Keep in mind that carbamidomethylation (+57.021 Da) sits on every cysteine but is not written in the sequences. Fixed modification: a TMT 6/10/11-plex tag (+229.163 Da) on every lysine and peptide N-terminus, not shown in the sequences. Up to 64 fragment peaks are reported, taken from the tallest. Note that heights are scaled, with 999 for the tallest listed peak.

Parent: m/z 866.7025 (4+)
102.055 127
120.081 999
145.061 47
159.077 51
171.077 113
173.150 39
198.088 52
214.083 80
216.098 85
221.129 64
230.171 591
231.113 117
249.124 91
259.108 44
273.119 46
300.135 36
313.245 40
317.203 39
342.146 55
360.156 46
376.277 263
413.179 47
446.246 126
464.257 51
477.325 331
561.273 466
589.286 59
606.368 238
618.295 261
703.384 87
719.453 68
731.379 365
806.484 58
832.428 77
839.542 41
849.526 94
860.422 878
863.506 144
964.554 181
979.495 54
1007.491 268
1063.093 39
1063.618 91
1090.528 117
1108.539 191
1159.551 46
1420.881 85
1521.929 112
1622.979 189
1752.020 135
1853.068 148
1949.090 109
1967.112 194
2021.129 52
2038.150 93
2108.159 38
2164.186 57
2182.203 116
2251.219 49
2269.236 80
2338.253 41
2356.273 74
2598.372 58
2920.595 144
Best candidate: SEN[Deamidated]GLEFTSSGSANTETTKVTGSLETK
Conf.: 99%
Next best: -
Error: -0.4 ppm
Matched intensity: 89%
Bonds covered: 26 of 26
Species: Homo sapiens
Order not fixed by the main ion series: none
Ions assigned: {"imm(E)": 102.06, "imm(F)": 120.08, "int SG": 145.06, "int SA": 159.08, "int NT-H2O": 198.09, "int NT": 216.10, "int FT-CO": 221.13, "tag ion": 230.17, "int FT-H2O": 231.11, "int FT": 249.12, "int SAN": 273.12, "b1": 317.20, "y1": 376.28, "b2": 446.25, "y2": 477.33, "b3": 561.27, "y3": 606.37, "b4": 618.30, "a5": 703.38, "y4": 719.45, "b5": 731.38, "y5": 806.48, "a6": 832.43, "b6": 860.42, "y6": 863.51, "y7": 964.55, "a7": 979.50, "b7": 1007.49, "y16 2+": 1063.09, "y8": 1063.62, "b8-H2O": 1090.53, "b8": 1108.54, "y9": 1420.88, "y10": 1521.93, "y11": 1622.98, "y12": 1752.02, "y13": 1853.07, "y14-H2O": 1949.09, "y14": 1967.11, "y15-NH3": 2021.13, "y15": 2038.15, "y16-NH3": 2108.16, "y17-H2O": 2164.19, "y17": 2182.20, "y18-H2O": 2251.22, "y18": 2269.24, "y19-H2O": 2338.25, "y19": 2356.27}

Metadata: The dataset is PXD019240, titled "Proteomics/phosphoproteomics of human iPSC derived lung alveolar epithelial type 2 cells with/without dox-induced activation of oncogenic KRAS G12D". The material is from Homo sapiens. Recorded for this sample: strain: iPSC line with NKX2-1 GFP and SFTPC tdTomato reporters; material: iPSC-derived alveolar epithelial type 2 cells; genotype: doxycycline-inducible KRAS G12D in AAVS1; extract: whole proteome; tmt mix: doxycycline vs vehicle. Digest: trypsin. Spectrometer: Q Exactive HF-X. Charge deconvolution was applied to those fragments whose charge was readable.